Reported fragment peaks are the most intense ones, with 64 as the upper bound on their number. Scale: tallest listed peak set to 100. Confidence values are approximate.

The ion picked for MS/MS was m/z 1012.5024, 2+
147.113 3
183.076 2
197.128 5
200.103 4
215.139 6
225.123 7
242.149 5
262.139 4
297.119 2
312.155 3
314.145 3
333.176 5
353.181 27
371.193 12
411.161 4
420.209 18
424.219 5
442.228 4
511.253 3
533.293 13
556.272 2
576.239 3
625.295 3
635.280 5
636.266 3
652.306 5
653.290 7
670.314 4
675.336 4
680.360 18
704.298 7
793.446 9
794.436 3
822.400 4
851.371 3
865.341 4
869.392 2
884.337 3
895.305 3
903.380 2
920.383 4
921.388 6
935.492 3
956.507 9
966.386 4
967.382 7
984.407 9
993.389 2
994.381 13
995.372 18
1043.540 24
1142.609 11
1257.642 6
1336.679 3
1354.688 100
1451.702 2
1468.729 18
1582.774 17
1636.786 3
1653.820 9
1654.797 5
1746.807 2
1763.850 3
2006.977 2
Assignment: ELQANNPDVSYLFLSADK
How sure: 0.99
Mods: none
Elemental formula: C90H138N22O31
Precursor error: +0.2 ppm
Intensity explained: 74%
Cleavages seen: 15 of 17
Assignments: 147.113 [y1]; 200.103 [QA internal]; 215.139 [a2]; 225.123 [b2-H2O]; 242.149 [LQ internal]; 262.139 [y2]; 312.155 [PDV internal]; 314.145 [QAN internal]; 333.176 [y3]; 353.181 [b3-H2O]; 371.193 [b3]; 420.209 [y4]; 424.219 [b4-H2O]; 442.228 [b4]; 511.253 [SYLF internal]; 533.293 [y5]; 556.272 [b5]; 652.306 [b6-H2O]; 653.290 [b6-NH3]; 670.314 [b6]; 675.336 [PDVSYL internal]; 680.360 [y6]; 793.446 [y7]; 956.507 [y8]; 1043.540 [y9]; 1142.609 [y10]; 1257.642 [y11]; 1336.679 [y12-H2O]; 1354.688 [y12]; 1451.702 [y13-NH3]; 1468.729 [y13]; 1582.774 [y14]; 1636.786 [y15-NH3]; 1653.820 [y15]; 1763.850 [y16-H2O]

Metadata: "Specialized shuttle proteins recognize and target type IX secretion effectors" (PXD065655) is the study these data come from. This sample is of Flavobacterium johnsoniae origin. Recorded for this sample: strain: CJ1827 (streptomycin-resistant derivative of ATCC 17061); material: cell lysate; medium: Casitone Yeast Extract (CYE); extract: anti-GFP co-immunoprecipitation after DSSO cross-linking. The digest was prepared with trypsin. Instrument = Q Exactive Plus. Fragment peaks have been charge-reduced to 1+ wherever their charge could be determined.